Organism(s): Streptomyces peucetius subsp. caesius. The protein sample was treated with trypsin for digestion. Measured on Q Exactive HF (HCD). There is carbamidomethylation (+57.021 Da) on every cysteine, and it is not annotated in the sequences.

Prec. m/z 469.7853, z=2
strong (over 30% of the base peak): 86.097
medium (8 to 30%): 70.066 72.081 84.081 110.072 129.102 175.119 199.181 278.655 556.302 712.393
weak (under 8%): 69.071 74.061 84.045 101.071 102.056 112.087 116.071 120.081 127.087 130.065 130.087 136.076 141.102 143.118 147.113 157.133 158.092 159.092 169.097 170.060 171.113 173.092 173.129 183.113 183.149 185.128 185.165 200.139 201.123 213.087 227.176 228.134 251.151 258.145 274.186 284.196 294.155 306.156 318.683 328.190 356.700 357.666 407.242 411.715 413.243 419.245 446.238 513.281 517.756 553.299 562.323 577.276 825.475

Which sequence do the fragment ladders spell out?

Precursor m/z 469.7853 at 2+ works out to 937.556 Da neutral mass.

y-ion series, C-terminus onward, starting at 19.018 (water plus a proton):
y1 175.119: +156.101 = R
y2 306.156: +131.037 = M
y3 419.245: +113.089 = L/I
y4 556.302: +137.057 = H
y? 712.393: +156.091 = a gap that could be R, or G + V
y? 825.475: +113.082 = L/I
From the final y ion to the full peptide (MH+): 113.09 = L/I

Series: b; read from: N-terminus; start: a proton (1.007):
b2 227.176: +226.169 = a mass that would fit L/I + L/I
b3 284.196: +57.020 = G

The complement of y 556.302 lies 99.07 from b 284.196: V

Calculated mass 937.553 Da; matched peptide IIGVHLMR. Note that the steps do not separate L from I.

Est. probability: 0.99
Identified fragments:
imm V 72.08
imm L/I 86.10
imm H 110.07
imm R-NH3 112.09
int. IG-CO 143.12
y1-NH3 158.09
int. IG 171.11
y1 175.12
a2 199.18
b2 227.18
int. HL 251.15
y4^2+ 278.66
b3 284.20
int. GVH 294.16
y2 306.16
y5^2+ 328.19
y6^2+ 356.70
int. IGVH 407.24
y7^2+ 413.24
y3 419.25
y4 556.30
y6 712.39
y7 825.48